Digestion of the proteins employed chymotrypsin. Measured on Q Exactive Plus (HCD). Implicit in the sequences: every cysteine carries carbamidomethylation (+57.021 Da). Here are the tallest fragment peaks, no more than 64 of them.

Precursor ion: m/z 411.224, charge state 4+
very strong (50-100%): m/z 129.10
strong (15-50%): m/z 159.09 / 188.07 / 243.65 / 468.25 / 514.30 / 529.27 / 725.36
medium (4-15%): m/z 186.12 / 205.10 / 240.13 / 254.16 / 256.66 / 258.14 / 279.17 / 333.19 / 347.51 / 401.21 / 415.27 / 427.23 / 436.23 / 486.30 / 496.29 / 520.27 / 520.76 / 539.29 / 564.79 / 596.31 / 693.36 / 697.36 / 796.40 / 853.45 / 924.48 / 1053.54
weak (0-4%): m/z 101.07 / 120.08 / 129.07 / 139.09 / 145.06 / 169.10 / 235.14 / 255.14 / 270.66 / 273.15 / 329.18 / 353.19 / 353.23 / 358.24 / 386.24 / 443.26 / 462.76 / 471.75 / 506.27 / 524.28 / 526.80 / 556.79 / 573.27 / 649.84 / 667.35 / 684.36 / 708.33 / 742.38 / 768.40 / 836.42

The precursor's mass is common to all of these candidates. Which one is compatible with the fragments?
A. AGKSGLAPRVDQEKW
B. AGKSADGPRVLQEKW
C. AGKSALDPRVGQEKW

AGKSGLAPRVDQEKW, choice A. How many b and y ions does each candidate match? 12 for A, 7 for B and 7 for C.

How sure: secure
Annotated peaks: a_2 at 101.07; b_3-H2O^2 at 120.08; b_2 at 129.07; imm(W) at 159.09; y_1 at 205.10; b_3-NH3 at 240.13; internal GKS-H2O at 255.14; internal SGL at 258.14; internal GKS at 273.15; internal SGLA at 329.18; y_2 at 333.19; y_8^3 at 353.19; internal PRV at 353.23; internal KSGL at 386.24; b_5 at 401.21; internal PRVD at 468.25; a_6 at 486.30; b_6-H2O at 496.29; b_6 at 514.30; y_8-H2O^2 at 520.27; y_8-NH3^2 at 520.76; y_14^3 at 524.28; b_11^2 at 526.80; y_8^2 at 529.27; y_9^2 at 564.79; y_4-NH3 at 573.27; internal PRVDQ at 596.31; y_11^2 at 649.84; y_12-H2O^2 at 684.36; y_12^2 at 693.36; internal PRVDQE at 725.36